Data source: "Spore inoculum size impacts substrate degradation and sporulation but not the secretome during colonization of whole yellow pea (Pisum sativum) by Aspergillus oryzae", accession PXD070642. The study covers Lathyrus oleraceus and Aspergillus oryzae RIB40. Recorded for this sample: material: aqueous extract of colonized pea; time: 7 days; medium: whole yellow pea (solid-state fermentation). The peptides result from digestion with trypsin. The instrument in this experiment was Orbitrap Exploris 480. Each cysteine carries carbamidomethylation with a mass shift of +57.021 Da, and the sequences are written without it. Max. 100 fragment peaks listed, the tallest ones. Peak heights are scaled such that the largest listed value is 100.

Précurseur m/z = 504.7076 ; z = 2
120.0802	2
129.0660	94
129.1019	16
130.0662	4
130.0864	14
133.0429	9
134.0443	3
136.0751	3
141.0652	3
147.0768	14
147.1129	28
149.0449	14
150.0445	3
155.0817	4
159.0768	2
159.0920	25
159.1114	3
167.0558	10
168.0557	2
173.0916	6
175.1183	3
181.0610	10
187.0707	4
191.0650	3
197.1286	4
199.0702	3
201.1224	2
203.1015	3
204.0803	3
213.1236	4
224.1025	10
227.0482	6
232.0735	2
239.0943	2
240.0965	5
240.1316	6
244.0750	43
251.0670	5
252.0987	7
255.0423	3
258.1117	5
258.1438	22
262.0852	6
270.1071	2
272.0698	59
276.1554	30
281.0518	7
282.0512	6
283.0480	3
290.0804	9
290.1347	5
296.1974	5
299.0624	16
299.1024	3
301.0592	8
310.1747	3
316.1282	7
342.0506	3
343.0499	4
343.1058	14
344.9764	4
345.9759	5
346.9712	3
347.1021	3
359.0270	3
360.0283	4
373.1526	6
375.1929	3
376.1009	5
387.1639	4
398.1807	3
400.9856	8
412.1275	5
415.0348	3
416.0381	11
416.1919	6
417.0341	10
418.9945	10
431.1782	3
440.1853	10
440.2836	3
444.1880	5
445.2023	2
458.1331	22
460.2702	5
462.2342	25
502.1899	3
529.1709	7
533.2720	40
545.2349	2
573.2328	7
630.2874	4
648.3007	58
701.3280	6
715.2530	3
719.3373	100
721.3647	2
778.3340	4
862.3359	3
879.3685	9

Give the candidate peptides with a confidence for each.
ECADAWEK, very strong, 99%

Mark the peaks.
719.3373: y6; 272.0698: b2-H2O; 648.3007: y5; 533.2720: y4; 276.1554: y2; 147.1129: y1; 159.0920: Imm-W; 462.2342: y3; 458.1331: b4-H2O; 258.1438: y2-H2O; 129.1019: y1-H2O; 130.0864: y1-NH3; 343.1058: b3-H2O; 440.1853: y7 2+; 290.0804: b2; 133.0429: Imm-C(cam); 879.3685: y7; 316.1282: internal WE; 529.1709: b5-H2O; 262.0852: a2; 701.3280: y6-H2O; 373.1526: internal DAW; 444.1880: internal ADAW; 630.2874: y5-H2O; 387.1639: internal AWE; 187.0707: internal AD; 502.1899: internal DAWE; 715.2530: b6-H2O; 204.0803: internal CA-CO; 431.1782: y7-H2O 2+; 347.1021: internal CAD; 134.0443: Imm-C(cam) isotope; 862.3359: y7-NH3; 232.0735: internal CA; 159.0768: internal AD-CO

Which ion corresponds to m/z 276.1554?
The annotation at m/z 276.1554 is y2, which stands for the last 2 residues (EK), charge 1+.

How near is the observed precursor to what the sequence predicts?
Calculated m/z: 504.7082; error: -1.2 ppm.

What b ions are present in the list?
b2.

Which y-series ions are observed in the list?
y1, y2, y3, y4, y5, y6 and y7.